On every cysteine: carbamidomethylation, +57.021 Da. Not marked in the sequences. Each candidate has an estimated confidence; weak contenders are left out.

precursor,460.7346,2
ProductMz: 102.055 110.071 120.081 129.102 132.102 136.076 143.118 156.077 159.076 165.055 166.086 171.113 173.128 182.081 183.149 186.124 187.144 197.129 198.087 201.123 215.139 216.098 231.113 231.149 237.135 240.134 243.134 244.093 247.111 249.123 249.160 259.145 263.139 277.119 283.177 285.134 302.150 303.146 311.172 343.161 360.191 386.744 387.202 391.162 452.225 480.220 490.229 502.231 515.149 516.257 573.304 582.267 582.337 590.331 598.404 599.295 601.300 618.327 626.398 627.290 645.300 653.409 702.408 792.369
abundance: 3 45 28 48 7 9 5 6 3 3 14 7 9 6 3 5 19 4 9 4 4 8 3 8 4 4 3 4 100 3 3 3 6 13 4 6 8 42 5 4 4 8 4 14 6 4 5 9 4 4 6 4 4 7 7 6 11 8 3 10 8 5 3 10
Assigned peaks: 102.055 = imm E | 110.071 = imm H | 120.081 = imm F | 166.086 = y1+ | 259.145 = b2-NH3+ | 285.134 = y2-H2O+ | 303.146 = y2+ | 343.161 = int ENV | 387.202 = b3-H2O+ | 391.162 = int FEN | 452.225 = p-NH3++ | 480.220 = int ENVH | 490.229 = int FENV | 502.231 = b4-NH3+ | 516.257 = y4+ | 590.331 = a5+ | 601.300 = b5-NH3+ | 618.327 = b5+ | 627.290 = y5-H2O+ | 645.300 = y5+ | 792.369 = y6+
Candidates, best first:
  KFENVHF | 99%
Calculated monoisotopic mass: 919.4552 Da; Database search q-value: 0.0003; Residues whose order the peaks leave open: N4-V5

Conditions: Source species: Caenorhabditis elegans. Sample conditions: strain: syp-4::ha(ie29); gfp::cosa-1(meIs8); genotype: HA-tagged SYP-4, GFP-tagged COSA-1; material: meiotic nuclei from germline; time: young adult (48 hours after L1); medium: peptone-enriched nematode growth medium with E. coli OP50; treatment: bait: anti-HA antibody (SYP-4::HA); extract: anti-HA immunoprecipitation, in-gel digestion. Digestion of the proteins employed chymotrypsin.